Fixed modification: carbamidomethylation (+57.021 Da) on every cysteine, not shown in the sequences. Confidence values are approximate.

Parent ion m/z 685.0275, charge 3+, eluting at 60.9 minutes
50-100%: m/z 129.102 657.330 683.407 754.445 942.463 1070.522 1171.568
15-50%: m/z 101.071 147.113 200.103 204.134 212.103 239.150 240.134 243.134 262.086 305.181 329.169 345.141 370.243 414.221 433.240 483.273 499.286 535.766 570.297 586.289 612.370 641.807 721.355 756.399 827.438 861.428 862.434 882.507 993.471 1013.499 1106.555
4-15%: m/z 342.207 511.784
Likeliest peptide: KQIEIAAQTGADAVSHGATGK - near certain
Modified residues: none
Molecular formula: C86H145N27O31
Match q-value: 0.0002
Order not shown by the fragments: K1-I3, G17-A18
Interpreted peaks: {"y_7": 657.330, "y_1-H2O": 129.102, "y_12": 1070.522, "y_10": 942.463, "b_6": 683.407, "y_13": 1171.568, "b_7": 754.445, "y_5": 433.240, "y_8": 756.399, "y_6": 570.297, "b_8": 882.507, "b_5": 612.370, "y_9": 827.438, "b_3": 370.243, "b_2-NH3": 240.134, "y_11": 1013.499, "y_12(2+)": 535.766, "y_13(2+)": 586.289, "int(AQ)": 200.103, "y_16(2+)": 721.355, "y_9(2+)": 414.221, "b_2-H2O": 239.150, "imm. Q": 101.071, "int(IE)": 243.134, "y_2": 204.134, "int(TGAD)": 345.141, "b_4": 499.286, "y_3": 305.181, "y_1": 147.113, "y_14-NH3(2+)": 641.807, "b_9-H2O(2+)": 483.273, "y_7(2+)": 329.169, "b_6(2+)": 342.207, "b_10-H2O(2+)": 511.784}

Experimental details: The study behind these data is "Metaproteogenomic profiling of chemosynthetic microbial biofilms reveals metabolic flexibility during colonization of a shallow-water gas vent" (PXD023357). Sample conditions: organism: microbial mat metagenome (Epsilon- and Gammaproteobacteria); material: filamentous microbial biofilm; setting: shallow-water marine gas vent, about 3 m depth; extract: total protein, Laemmli buffer and urea, in-gel trypsin digest; method: label-free nanoLC-MS/MS, C18, Q Exactive HF, data-dependent acquisition. Digested with trypsin.